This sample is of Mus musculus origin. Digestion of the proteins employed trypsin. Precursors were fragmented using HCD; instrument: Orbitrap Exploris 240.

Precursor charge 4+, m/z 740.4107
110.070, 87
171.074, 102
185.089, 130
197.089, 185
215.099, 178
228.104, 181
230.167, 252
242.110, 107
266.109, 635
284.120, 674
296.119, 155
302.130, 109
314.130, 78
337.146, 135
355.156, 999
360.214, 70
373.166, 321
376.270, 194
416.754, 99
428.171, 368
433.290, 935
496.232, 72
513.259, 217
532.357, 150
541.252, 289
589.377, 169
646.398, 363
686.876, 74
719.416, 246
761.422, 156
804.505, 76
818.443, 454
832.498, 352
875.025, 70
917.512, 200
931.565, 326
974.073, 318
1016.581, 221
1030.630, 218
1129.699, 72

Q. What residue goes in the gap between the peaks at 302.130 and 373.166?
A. The difference is 71.036, which corresponds to alanine (A), residue mass 71.037.

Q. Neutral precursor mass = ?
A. Result 2957.614 Da; calc: (m/z − 1.00728) × 4.

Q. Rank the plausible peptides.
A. [Acetyl]-ATSAVPSENLPTYK[TMT6plex]LVVVGDGGVGK[TMT6plex] (high, 99%)

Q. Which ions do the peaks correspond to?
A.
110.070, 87 ?
171.074, 102 ?
185.089, 130 internal PS
197.089, 185 b2-H2O
215.099, 178 b2
228.104, 181 ?
230.167, 252 tag ion
242.110, 107 ?
266.109, 635 ?
284.120, 674 b3-H2O
296.119, 155 internal PSE-H2O
302.130, 109 b3
314.130, 78 internal PSE
337.146, 135 ?
355.156, 999 b4-H2O
360.214, 70 ?
373.166, 321 b4
376.270, 194 y1
416.754, 99 ?
428.171, 368 internal PSEN
433.290, 935 y2
496.232, 72 ?
513.259, 217 ?
532.357, 150 y3
541.252, 289 internal PSENL
589.377, 169 y4
646.398, 363 y5
686.876, 74 ?
719.416, 246 internal PTYK[TMT6plex]
761.422, 156 y6
804.505, 76 ?
818.443, 454 y7
832.498, 352 internal PTYK[TMT6plex]L
875.025, 70 y13++
917.512, 200 y8
931.565, 326 internal PTYK[TMT6plex]LV
974.073, 318 y15++
1016.581, 221 y9
1030.630, 218 ?
1129.699, 72 ?

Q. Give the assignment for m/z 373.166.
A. m/z 373.166 = b4; the first 4 residues (ATSA), charge 1+.

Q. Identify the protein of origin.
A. Ras-related protein M-Ras (Mras, O08989), residues 2 to 26.

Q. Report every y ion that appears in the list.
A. y1, y2, y3, y4, y5, y6, y7, y8, y9, y13 and y15.